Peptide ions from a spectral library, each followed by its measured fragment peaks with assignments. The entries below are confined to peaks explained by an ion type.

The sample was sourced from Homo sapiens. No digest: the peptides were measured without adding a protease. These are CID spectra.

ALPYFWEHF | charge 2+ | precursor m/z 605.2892
513.23 999 y7++
618.27 16 y4+
765.34 20 y5+
928.40 12 y6+
1025.45 109 y7+
Confidence: 0.99